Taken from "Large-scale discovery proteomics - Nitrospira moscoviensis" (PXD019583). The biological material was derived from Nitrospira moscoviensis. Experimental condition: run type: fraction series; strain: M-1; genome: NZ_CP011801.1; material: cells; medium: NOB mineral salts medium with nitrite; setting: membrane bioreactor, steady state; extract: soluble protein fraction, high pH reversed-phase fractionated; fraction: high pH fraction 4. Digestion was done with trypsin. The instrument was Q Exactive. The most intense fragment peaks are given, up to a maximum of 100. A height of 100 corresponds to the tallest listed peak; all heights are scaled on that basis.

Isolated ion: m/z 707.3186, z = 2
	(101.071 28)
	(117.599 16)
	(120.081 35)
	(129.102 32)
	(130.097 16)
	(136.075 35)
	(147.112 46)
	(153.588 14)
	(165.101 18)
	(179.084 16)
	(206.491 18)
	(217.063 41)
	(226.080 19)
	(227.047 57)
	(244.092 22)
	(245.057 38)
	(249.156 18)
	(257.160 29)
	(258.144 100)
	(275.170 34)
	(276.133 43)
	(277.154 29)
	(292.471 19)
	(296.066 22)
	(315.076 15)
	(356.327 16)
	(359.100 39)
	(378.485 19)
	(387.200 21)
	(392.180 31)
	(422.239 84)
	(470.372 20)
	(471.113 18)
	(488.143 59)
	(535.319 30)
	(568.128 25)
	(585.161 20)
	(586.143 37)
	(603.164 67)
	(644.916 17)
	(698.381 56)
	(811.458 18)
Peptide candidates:
* C(pyrocam)TNEDLYLFQK, 75%
* something unlisted, 25%
Measured neutral mass: 1412.623 Da
Fragment assignments:
147.112: y1
275.170: y2
422.239: y3
535.319: y4
698.381: y5
811.458: y6
245.057: b2
359.100: b3
488.143: b4
603.164: b5
129.102: y1-H2O
257.160: y2-H2O
258.144: y2-NH3
227.047: b2-H2O
471.113: b4-NH3
585.161: b5-H2O
586.143: b5-NH3
217.063: a2
226.080: int(NE-H2O)
244.092: int(NE)
249.156: int(LY-CO)
276.133: int(FQ)
277.154: int(LY)
392.180: int(DLY)
101.071: immonium Q
120.081: immonium F
136.075: immonium Y